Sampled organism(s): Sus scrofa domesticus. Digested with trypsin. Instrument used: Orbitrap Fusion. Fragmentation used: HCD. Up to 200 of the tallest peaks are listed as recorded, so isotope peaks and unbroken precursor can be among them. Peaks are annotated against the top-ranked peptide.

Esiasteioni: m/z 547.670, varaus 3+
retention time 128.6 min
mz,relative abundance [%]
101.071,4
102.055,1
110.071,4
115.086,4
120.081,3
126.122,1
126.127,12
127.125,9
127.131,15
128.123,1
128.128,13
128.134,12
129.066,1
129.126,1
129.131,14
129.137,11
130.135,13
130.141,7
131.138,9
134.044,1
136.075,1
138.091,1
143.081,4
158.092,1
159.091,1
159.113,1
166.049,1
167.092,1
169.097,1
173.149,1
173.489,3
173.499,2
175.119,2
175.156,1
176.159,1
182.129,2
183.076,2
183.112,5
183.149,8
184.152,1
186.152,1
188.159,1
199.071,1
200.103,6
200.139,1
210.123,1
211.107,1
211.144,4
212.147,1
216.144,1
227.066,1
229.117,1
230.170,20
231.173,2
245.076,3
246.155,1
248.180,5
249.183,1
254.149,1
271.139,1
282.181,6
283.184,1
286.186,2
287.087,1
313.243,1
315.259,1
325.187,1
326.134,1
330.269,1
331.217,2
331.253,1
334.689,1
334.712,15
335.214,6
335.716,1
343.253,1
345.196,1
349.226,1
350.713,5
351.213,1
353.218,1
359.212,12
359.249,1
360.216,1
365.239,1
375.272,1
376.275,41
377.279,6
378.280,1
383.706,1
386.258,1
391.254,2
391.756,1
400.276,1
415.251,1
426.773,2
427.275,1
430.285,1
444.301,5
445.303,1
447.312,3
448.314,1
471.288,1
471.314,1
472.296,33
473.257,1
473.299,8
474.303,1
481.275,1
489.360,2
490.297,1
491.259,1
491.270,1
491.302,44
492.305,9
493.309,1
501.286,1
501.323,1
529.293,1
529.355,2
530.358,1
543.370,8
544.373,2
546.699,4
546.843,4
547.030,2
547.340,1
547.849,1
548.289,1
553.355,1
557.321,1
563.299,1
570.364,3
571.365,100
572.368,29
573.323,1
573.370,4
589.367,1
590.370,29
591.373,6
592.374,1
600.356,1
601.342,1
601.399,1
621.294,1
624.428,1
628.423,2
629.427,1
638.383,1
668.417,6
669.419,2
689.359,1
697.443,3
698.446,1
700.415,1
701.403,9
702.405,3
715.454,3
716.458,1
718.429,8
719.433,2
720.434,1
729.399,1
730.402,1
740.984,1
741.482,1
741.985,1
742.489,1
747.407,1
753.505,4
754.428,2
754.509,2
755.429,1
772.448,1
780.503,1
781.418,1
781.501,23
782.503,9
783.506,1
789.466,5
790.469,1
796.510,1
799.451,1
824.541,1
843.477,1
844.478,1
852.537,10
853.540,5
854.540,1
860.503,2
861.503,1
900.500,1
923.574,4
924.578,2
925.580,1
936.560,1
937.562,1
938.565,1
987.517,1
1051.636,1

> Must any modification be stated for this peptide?
Yes, record a TMT 6/10/11-plex tag on the N-terminus and a TMT 6/10/11-plex tag on K11.

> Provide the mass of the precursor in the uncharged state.
By the relation M = (m/z − 1.00728) × 3, M is 1639.988 Da.

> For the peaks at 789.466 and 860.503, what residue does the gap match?
Spacing 71.037 -> alanine (A), residue mass 71.037.

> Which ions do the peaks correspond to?
376.275  y1+ +K[TMT6plex]
491.302  y2+ +D
246.155  y2++
590.370  y3+ +V
718.429  y4+ +Q
789.466  y5+ +A
860.503  y6+ +A
359.212  b1+ +[TMT6plex]-E
472.296  b2+ +L
571.365  b3+ +V
668.417  b4+ +P
781.501  b5+ +I
852.537  b6+ +A
923.574  b7+ +A
1051.636  b8+ +Q
359.249  y1-NH3+
700.415  y4-H2O+
701.403  y4-NH3+
350.713  y4-H2O++
843.477  y6-NH3+
553.355  b3-H2O+
331.217  a1+
444.301  a2+
543.370  a3+
753.505  a5+
824.541  a6+
115.086  internal AA-CO
143.081  internal AA
183.149  internal PI-CO
200.103  internal AQ
211.144  internal PI
271.139  internal AAQ
282.181  internal PIA
353.218  internal PIAA
481.275  internal PIAAQ
101.071  imm(Q)
102.055  imm(E)
230.170  cleaved tag
126.122  reporter ion
126.127  reporter ion
127.125  reporter ion
127.131  reporter ion
128.123  reporter ion
128.128  reporter ion
128.134  reporter ion
129.126  reporter ion
129.131  reporter ion
129.137  reporter ion
130.135  reporter ion
130.141  reporter ion
131.138  reporter ion
184.152  internal PI-CO isotope
212.147  internal PI isotope
231.173  cleaved tag isotope
283.184  internal PIA isotope
351.213  y4-H2O++ isotope
360.216  b1+ isotope
377.279  y1+ isotope
378.280  y1+ 2nd isotope
445.303  a2+ isotope
473.299  b2+ isotope
474.303  b2+ 2nd isotope
492.305  y2+ isotope
493.309  y2+ 2nd isotope
544.373  a3+ isotope
572.368  b3+ isotope
573.370  b3+ 2nd isotope
591.373  y3+ isotope
592.374  y3+ 2nd isotope
669.419  b4+ isotope
702.405  y4-NH3+ isotope
719.433  y4+ isotope
720.434  y4+ 2nd isotope
754.509  a5+ isotope
782.503  b5+ isotope
783.506  b5+ 2nd isotope
790.469  y5+ isotope
844.478  y6-NH3+ isotope
853.540  b6+ isotope
854.540  b6+ 2nd isotope
861.503  y6+ isotope
924.578  b7+ isotope
925.580  b7+ 2nd isotope

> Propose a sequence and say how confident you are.
[TMT6plex]-ELVPIAAQVDK[TMT6plex] (very high)

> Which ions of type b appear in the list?
b1, b2, b3, b4, b5, b6, b7 and b8.

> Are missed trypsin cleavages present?
No missed cleavages.

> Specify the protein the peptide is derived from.
Short-chain specific acyl-CoA dehydrogenase, mitochondrial (ACADS, P79273), residues 52 to 62; the same sequence is also encoded elsewhere (other genes: 6).